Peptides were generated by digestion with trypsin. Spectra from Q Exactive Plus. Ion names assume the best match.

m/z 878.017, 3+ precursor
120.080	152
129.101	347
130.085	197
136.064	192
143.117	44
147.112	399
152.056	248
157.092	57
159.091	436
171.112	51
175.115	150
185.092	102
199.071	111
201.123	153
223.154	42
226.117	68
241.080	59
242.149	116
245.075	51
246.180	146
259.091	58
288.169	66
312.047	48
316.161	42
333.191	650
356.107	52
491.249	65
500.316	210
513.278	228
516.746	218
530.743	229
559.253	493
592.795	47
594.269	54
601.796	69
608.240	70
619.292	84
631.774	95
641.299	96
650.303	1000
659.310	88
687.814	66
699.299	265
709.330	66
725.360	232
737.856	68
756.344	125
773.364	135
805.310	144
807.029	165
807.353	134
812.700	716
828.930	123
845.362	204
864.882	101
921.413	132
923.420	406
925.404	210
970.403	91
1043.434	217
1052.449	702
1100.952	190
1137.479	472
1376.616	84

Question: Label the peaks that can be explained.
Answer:
  333.191 y2
  559.253 b10-H3PO4^2
  1137.479 y9
  159.091 imm(W)
  923.420 b8-H3PO4
  147.112 y1
  129.101 y1-H2O
  699.299 b12-H3PO4^2
  725.360 b6
  530.743 b9-H3PO4^2
  513.278 b4
  925.404 y7
  845.362 parent-H3PO4^3
  130.085 y1-NH3
  201.123 a2
  120.080 imm(F)
  242.149 IQ internal
  970.403 b17-H3PO4^2
  1376.616 y12-H3PO4
  608.240 b10^2
  709.330 y5
  171.112 GL internal
  143.117 GL-CO internal
  316.161 y2-NH3

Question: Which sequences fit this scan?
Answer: DIQRPDS[Phospho]EHGLS[Phospho]PDSENFDWK
Reliability: 0.99

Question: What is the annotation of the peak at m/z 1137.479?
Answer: Identity of m/z 1137.479: y9 - the last 9 residues (PDSENFDWK), charge 1+.